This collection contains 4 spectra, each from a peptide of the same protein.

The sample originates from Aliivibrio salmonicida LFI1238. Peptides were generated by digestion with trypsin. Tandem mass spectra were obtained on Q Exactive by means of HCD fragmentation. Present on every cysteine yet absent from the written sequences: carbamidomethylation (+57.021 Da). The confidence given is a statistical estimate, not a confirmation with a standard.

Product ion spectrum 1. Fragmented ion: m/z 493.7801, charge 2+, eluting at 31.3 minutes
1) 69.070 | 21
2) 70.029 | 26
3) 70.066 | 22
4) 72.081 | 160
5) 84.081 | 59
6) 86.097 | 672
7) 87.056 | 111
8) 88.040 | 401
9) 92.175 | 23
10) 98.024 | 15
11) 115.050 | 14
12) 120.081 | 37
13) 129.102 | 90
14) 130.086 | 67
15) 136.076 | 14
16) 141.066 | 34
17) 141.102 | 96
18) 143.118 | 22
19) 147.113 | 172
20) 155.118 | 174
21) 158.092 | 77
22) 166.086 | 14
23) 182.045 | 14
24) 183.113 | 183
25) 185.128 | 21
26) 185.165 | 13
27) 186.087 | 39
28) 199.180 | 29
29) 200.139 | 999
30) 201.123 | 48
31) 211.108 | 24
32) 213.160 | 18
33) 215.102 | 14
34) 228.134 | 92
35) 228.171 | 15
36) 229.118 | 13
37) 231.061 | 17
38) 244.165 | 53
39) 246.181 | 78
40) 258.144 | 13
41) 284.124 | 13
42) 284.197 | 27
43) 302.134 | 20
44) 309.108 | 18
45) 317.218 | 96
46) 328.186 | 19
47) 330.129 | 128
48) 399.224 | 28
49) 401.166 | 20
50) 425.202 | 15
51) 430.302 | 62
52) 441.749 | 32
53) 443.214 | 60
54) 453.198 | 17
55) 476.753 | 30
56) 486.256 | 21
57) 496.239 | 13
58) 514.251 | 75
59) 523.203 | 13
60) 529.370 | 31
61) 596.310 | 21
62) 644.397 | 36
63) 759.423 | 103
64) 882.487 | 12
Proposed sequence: NIDDVLAVK 99%
Peaks accounted for:
m/z 147.113: y1
m/z 246.181: y2
m/z 317.218: y3
m/z 430.302: y4
m/z 529.370: y5
m/z 644.397: y6
m/z 759.423: y7
m/z 228.134: b2
m/z 129.102: y1-H2O
m/z 130.086: y1-NH3
m/z 228.171: y2-H2O
m/z 211.108: b2-NH3
m/z 87.056: a1
m/z 200.139: a2
m/z 185.128: LA internal
m/z 185.165: VL-CO internal
m/z 201.123: ID-CO internal
m/z 213.160: VL internal
m/z 215.102: DV internal
m/z 229.118: ID internal
m/z 231.061: DD internal
m/z 284.197: VLA internal
m/z 328.186: DVL internal
m/z 330.129: DDV internal
m/z 399.224: DVLA internal
m/z 443.214: IDDV internal
m/z 72.081: Imm-V
m/z 84.081: Imm-K-NH3
m/z 86.097: Imm-L/I
m/z 88.040: Imm-D

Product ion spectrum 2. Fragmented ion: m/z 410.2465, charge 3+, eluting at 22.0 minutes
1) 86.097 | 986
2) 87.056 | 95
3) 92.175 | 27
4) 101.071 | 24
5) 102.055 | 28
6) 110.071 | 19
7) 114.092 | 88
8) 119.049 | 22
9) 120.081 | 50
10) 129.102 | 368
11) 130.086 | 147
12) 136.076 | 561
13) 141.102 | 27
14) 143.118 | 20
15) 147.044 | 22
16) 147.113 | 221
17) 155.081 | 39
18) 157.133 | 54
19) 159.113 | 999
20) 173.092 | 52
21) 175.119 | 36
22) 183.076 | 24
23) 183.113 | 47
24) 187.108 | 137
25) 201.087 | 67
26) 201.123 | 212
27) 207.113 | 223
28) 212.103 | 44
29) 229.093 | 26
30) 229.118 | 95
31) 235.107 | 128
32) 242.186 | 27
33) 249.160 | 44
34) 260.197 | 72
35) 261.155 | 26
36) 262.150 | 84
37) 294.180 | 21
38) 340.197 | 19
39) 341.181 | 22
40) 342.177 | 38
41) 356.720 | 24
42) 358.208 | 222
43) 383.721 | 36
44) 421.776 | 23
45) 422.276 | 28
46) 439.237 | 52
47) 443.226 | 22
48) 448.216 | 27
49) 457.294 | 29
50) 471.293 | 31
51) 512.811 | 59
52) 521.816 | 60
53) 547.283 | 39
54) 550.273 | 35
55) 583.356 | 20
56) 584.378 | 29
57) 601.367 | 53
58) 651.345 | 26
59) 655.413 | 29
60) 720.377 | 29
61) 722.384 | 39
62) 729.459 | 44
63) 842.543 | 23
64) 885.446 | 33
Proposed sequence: SVEALKNNLLK 99%
Peaks accounted for:
m/z 147.113: y1
m/z 260.197: y2
m/z 601.367: y5
m/z 729.459: y6
m/z 842.543: y7
m/z 421.776: y7^2
m/z 457.294: y8^2
m/z 521.816: y9^2
m/z 187.108: b2
m/z 129.102: y1-H2O
m/z 130.086: y1-NH3
m/z 242.186: y2-H2O
m/z 356.720: y6-NH3^2
m/z 512.811: y9-H2O^2
m/z 159.113: a2
m/z 173.092: EA-CO internal
m/z 183.076: EA-H2O internal
m/z 201.087: EA internal
m/z 229.093: NN internal
m/z 342.177: NNL internal
m/z 86.097: Imm-L/I
m/z 87.056: Imm-N
m/z 102.055: Imm-E
Likely also present: LDIYANDKFK/3 at m/z 409.55, with b2 229.118, y2 294.180, y3 422.276, y5 651.345, y6 722.384, y7 885.446

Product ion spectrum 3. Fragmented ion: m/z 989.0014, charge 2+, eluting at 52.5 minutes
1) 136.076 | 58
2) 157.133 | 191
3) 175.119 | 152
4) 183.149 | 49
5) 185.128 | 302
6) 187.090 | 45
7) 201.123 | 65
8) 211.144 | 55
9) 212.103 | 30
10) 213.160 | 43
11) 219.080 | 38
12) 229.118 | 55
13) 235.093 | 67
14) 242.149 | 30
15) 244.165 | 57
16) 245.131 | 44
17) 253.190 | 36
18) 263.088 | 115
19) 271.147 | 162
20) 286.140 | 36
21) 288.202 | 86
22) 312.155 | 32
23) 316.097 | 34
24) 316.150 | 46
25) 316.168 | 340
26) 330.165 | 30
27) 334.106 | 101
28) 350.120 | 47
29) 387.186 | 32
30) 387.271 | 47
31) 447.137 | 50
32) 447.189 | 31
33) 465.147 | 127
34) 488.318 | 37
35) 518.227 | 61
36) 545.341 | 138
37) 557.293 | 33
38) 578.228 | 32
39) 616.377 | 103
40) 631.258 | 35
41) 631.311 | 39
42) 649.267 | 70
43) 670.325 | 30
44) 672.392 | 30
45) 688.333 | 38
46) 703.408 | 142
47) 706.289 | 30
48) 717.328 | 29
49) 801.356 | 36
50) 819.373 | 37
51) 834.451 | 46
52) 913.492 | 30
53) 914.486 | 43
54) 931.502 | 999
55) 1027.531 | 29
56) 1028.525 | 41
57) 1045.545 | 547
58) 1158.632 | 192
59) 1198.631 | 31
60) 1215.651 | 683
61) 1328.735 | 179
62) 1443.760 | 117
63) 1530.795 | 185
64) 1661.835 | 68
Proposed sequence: AIMMSDLGLNPMSAGTVIR 99%
Peaks accounted for:
m/z 175.119: y1
m/z 288.202: y2
m/z 387.271: y3
m/z 488.318: y4
m/z 545.341: y5
m/z 616.377: y6
m/z 703.408: y7
m/z 834.451: y8
m/z 931.502: y9
m/z 1045.545: y10
m/z 1158.632: y11
m/z 1215.651: y12
m/z 1328.735: y13
m/z 1443.760: y14
m/z 1530.795: y15
m/z 1661.835: y16
m/z 185.128: b2
m/z 316.168: b3
m/z 649.267: b6
m/z 819.373: b8
m/z 913.492: y9-H2O
m/z 1027.531: y10-H2O
m/z 1028.525: y10-NH3
m/z 1198.631: y12-NH3
m/z 631.258: b6-H2O
m/z 801.356: b8-H2O
m/z 157.133: a2
m/z 201.123: TV internal
m/z 212.103: NP internal
m/z 213.160: VI internal
m/z 219.080: MS internal
m/z 229.118: DL internal
m/z 235.093: MM-CO internal
m/z 245.131: IM internal
m/z 263.088: MM internal
m/z 286.140: DLG internal
m/z 316.097: MSD-H2O internal
m/z 316.150: SDL internal
m/z 334.106: MSD internal
m/z 350.120: MMS internal
m/z 447.189: MSDL internal
m/z 465.147: MMSD internal

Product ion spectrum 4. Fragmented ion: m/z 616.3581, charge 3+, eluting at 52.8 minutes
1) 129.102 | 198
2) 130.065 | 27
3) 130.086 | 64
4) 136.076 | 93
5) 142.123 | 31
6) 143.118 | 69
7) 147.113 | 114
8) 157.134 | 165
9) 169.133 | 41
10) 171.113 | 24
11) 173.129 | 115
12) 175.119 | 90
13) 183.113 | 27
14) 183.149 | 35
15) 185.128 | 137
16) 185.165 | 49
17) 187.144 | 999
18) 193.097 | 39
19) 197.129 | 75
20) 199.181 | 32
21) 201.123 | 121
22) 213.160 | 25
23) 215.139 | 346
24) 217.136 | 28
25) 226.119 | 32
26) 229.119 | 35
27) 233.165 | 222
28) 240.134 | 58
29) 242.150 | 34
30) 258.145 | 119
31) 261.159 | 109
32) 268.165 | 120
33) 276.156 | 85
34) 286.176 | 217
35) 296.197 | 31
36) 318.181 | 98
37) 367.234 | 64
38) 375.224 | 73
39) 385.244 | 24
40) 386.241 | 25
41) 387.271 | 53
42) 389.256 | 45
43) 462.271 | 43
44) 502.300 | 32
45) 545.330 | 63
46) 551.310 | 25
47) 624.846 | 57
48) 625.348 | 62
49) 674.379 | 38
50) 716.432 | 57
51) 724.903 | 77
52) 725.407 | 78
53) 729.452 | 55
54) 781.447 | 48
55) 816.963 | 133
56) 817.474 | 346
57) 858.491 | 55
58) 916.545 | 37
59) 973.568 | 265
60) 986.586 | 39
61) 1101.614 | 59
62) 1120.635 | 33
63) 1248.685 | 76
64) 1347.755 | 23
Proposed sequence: TLAITVFDKELAGLVEK 99%
Peaks accounted for:
m/z 147.113: y1
m/z 276.156: y2
m/z 375.224: y3
m/z 545.330: y5
m/z 729.452: y7
m/z 858.491: y8
m/z 986.586: y9
m/z 1101.614: y10
m/z 551.310: y10^2
m/z 1248.685: y11
m/z 624.846: y11^2
m/z 1347.755: y12
m/z 674.379: y12^2
m/z 724.903: y13^2
m/z 781.447: y14^2
m/z 816.963: y15^2
m/z 215.139: b2
m/z 286.176: b3
m/z 129.102: y1-H2O
m/z 130.086: y1-NH3
m/z 258.145: y2-H2O
m/z 197.129: b2-H2O
m/z 268.165: b3-H2O
m/z 187.144: a2
m/z 143.118: GL-CO internal
m/z 157.134: LA-CO internal
m/z 171.113: GL internal
m/z 173.129: TV-CO internal
m/z 183.113: TV-H2O internal
m/z 185.128: LA internal
m/z 185.165: LV-CO internal
m/z 201.123: TV internal
m/z 213.160: LV internal
m/z 229.119: VE internal
m/z 242.150: LAG internal
m/z 385.244: AITV internal
m/z 625.348: y11^2 isotope
m/z 725.407: y13^2 isotope

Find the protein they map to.
Ribosome-recycling factor (frr, B6EK54).

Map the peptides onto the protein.
SVEALKNNLLK (16-26), TLAITVFDKELAGLVEK (64-80), AIMMSDLGLNPMSAGTVIR (81-99), NIDDVLAVK (170-178).

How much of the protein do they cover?
A total of 56 of 185 residues (30%).